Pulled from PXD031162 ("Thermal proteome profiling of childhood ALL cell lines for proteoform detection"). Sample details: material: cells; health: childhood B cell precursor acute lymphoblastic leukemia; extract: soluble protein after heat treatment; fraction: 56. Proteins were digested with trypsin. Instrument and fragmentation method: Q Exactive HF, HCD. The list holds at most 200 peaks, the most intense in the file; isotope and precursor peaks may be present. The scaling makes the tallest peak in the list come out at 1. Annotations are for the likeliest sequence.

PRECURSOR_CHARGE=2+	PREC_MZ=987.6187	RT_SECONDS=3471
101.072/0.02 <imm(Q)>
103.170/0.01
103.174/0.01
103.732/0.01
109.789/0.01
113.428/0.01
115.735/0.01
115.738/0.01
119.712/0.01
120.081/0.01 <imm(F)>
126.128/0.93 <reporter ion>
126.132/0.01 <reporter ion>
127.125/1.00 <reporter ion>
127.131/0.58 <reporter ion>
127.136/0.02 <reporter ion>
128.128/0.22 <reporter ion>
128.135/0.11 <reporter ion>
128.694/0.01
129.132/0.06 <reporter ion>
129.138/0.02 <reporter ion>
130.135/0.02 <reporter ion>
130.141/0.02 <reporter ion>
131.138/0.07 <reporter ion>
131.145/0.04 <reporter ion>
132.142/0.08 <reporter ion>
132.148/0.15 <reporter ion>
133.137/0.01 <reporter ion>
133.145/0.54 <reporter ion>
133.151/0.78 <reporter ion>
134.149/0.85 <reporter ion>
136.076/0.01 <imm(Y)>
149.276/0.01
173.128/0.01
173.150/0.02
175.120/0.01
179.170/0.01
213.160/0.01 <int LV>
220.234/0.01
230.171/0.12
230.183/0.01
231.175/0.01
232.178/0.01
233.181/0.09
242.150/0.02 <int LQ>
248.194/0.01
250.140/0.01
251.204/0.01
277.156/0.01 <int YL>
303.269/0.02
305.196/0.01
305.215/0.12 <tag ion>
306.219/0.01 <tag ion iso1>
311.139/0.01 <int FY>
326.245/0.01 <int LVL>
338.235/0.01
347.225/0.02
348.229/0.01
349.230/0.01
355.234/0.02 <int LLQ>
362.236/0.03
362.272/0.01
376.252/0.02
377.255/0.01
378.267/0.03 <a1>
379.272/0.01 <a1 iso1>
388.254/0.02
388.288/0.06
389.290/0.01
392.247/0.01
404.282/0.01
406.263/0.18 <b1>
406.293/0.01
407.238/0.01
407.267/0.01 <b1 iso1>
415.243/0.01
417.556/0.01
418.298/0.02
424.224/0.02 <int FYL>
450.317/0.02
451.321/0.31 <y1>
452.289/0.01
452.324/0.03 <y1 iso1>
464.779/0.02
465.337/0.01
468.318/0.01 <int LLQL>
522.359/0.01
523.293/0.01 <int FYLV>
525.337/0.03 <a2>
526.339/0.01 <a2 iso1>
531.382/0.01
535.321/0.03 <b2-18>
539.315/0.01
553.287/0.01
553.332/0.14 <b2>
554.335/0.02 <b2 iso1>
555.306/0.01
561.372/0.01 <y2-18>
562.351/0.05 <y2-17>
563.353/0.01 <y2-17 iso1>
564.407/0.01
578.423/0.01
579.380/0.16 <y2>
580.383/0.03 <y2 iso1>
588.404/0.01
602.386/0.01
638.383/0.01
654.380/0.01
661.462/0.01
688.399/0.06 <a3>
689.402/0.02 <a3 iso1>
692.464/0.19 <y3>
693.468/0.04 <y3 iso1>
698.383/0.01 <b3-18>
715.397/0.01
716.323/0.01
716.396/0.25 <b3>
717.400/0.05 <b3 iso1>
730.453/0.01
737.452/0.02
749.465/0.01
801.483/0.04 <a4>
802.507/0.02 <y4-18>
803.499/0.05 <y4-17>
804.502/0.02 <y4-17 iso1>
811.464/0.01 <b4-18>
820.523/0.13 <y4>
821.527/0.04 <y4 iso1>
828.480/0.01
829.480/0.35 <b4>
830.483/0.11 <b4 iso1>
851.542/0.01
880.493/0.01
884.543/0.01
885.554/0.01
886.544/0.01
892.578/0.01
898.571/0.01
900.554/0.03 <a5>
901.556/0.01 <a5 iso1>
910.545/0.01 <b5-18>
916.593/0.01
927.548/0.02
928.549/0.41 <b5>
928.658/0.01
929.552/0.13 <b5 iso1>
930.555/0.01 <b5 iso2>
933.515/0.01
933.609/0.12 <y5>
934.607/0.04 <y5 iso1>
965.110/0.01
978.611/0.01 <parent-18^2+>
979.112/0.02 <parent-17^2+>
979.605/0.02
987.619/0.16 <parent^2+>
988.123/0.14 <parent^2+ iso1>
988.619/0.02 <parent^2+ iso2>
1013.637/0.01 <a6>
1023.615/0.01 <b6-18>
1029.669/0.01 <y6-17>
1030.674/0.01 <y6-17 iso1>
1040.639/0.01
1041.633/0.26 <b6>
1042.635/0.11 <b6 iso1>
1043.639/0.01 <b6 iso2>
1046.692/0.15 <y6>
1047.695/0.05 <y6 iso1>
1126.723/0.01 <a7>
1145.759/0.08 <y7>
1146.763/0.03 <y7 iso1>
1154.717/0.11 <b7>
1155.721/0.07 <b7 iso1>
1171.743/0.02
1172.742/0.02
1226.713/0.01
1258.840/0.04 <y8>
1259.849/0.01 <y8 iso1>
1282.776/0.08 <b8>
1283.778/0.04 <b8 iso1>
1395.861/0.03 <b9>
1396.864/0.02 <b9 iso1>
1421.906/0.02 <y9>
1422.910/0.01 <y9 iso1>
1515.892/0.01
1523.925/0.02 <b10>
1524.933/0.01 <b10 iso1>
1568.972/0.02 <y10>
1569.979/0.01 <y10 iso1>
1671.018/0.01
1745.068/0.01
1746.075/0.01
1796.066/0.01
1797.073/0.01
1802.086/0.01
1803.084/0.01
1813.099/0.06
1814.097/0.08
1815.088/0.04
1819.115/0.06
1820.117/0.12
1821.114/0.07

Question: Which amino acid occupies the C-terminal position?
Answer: It is lysine (K).

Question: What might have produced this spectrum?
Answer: [+304.2071]-TFYLVLLQLQK[+304.2071]
Conf.: confident

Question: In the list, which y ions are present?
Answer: y1, y2, y3, y4, y5, y6, y7, y8, y9 and y10.